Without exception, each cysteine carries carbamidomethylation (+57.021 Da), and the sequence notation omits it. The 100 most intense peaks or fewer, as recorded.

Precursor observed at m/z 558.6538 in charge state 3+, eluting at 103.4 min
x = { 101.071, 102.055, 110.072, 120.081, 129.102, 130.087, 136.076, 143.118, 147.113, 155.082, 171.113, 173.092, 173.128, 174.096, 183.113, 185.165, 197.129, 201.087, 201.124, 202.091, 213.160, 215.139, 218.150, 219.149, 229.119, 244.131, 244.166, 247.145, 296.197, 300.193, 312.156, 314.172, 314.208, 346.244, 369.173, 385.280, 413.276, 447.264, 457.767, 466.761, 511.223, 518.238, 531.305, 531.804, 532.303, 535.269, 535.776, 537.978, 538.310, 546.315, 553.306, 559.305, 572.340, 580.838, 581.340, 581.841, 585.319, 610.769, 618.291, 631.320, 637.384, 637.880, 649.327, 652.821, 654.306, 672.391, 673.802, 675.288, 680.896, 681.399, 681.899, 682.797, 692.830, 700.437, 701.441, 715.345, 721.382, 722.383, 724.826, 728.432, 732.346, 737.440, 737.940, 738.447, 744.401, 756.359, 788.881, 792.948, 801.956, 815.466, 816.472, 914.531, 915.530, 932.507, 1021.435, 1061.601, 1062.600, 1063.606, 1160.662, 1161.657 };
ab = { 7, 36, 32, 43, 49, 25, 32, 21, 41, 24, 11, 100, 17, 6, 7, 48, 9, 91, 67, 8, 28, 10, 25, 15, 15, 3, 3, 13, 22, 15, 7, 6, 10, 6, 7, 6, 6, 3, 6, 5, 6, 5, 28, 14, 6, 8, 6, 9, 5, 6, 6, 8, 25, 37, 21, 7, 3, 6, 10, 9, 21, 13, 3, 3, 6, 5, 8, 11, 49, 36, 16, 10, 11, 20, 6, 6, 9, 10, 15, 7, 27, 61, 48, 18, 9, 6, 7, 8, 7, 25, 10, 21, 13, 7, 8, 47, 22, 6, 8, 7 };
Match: AELSLVFVDKPEKAK (confidence 99%)
Chemical formula: C77H128N18O23
Error: -0.2 ppm
Matched intensity: 73%
Species: Homo sapiens
Neutral mass: 1672.940 Da
Residues whose order the peaks leave open: P11-E12
Assigned peaks: y1 = 147.113, y2 = 218.150, y3 = 346.244, y5 = 572.340, y6 = 700.437, y7 = 815.466, y8 = 914.531, y8²⁺ = 457.767, y9 = 1061.601, y9²⁺ = 531.305, y10 = 1160.662, y10²⁺ = 580.838, y11²⁺ = 637.384, y12²⁺ = 680.896, y13²⁺ = 737.440, y14²⁺ = 801.956, b2 = 201.087, b3 = 314.172, y1-H2O = 129.102, y1-NH3 = 130.087, y2-NH3 = 201.124, y13-H2O²⁺ = 728.432, y14-H2O²⁺ = 792.948, a2 = 173.092, int. LV-CO = 185.165, int. LV = 213.160, int. VF-CO = 219.149, int. DK = 244.131, int. VF = 247.145, int. LSL-H2O = 296.197, int. SLV = 300.193, int. LSL = 314.208, int. LSLV = 413.276, int. SLVF = 447.264, immonium E = 102.055, immonium F = 120.081, a2 M+1 = 174.096, b2 M+1 = 202.091, y9²⁺ M+1 = 531.804, y9²⁺ M+2 = 532.303, y10²⁺ M+1 = 581.340, y10²⁺ M+2 = 581.841, y11²⁺ M+1 = 637.880, y12²⁺ M+1 = 681.399, y12²⁺ M+2 = 681.899, y6 M+1 = 701.441, y13²⁺ M+1 = 737.940, y13²⁺ M+2 = 738.447, y7 M+1 = 816.472, y8 M+1 = 915.530, y9 M+1 = 1062.600, y9 M+2 = 1063.606, y10 M+1 = 1161.657

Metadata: Species of origin: Homo sapiens. The sample: method: Q Exactive, LC-MS/MS. enzyme=trypsin. Dissociation method: HCD.